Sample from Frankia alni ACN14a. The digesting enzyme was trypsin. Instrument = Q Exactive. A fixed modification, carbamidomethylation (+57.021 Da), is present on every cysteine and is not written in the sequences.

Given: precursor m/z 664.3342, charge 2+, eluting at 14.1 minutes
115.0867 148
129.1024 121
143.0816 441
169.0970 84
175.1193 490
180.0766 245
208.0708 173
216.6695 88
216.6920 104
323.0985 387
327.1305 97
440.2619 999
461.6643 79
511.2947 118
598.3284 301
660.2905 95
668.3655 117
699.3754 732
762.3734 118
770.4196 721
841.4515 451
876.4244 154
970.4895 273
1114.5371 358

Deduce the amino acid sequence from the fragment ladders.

With a charge of 2+, the precursor at m/z 664.3342 amounts to 1326.654 Da as a neutral molecule.

Reading from the C-terminal end, the y series starts at water plus a proton (19.018):
y1 175.1193: +156.1015 = R
y ion 440.2619: +265.1426 = a gap that may be H + K (this step gives no order)
y ion 511.2947: +71.0328 = A
y ion 598.3284: +87.0337 = S
y ion 699.3754: +101.0470 = T
y ion 770.4196: +71.0442 = A
y ion 841.4515: +71.0319 = A
y ion 970.4895: +129.0380 = E
y ion 1114.5371: +144.0476 = a gap that may be G + S (this step gives no order)
How far from the last y ion to MH+? 213.12 = a gap that may be G + R, or N + V (this step gives no order)

The steps fix [213.12][144.0476]EAATSA[265.1426]R, where a mass stands for residues that they leave open.

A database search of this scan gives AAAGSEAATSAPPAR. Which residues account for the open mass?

The gap of 213.12 is AAA, calculated 213.111.
The gap of 144.0476 is GS, calculated 144.053.
The gap of 265.1426 is PPA, calculated 265.143.
Its calculated mass is 1326.653 Da, and the precursor gives 1326.654.

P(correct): 99%
Labelled peaks:
mz,ion
175.1193,y1
440.2619,y4
511.2947,y5
598.3284,y6
699.3754,y7
770.4196,y8
841.4515,y9
970.4895,y10
1114.5371,y12
143.0816,b2
115.0867,a2
169.0970,internal-AP